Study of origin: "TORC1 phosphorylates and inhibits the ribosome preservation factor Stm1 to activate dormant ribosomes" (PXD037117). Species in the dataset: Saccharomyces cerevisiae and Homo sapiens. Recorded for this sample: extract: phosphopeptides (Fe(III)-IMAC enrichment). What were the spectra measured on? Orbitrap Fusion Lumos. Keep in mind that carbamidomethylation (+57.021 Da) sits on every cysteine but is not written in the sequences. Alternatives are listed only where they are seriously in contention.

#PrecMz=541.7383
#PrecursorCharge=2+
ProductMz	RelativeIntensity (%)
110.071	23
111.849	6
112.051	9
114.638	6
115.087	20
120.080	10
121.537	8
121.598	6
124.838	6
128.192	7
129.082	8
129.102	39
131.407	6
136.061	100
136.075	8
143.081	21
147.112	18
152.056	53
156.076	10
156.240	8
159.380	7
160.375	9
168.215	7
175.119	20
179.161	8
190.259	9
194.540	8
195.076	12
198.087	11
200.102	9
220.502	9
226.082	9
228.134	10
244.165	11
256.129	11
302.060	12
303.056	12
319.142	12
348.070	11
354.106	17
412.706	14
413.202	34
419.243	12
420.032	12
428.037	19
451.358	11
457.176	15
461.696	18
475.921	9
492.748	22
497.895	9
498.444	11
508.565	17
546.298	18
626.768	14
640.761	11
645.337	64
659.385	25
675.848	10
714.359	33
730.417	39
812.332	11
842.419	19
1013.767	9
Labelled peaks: 175.119: y1 +R, 419.243: y3 +MI, 645.337: y5 +PE, 812.332: y6 +S[Phospho], 143.081: b2 +AA, 714.359: y6-H3PO4, 842.419: y7-H3PO4, 461.696: y7-H2O²⁺, 115.087: a2, 492.748: precursor-H3PO4²⁺
First choice: AAQS[Phospho]PEMIR
How sure: confident, 99%
Mods: phosphorylation on S4
Formula: C41H72N13O17PS
Intensity explained: 23%
Backbone bonds with an ion: 5 of 8
Order not fixed by the main ion series: P5-E6, M7-I8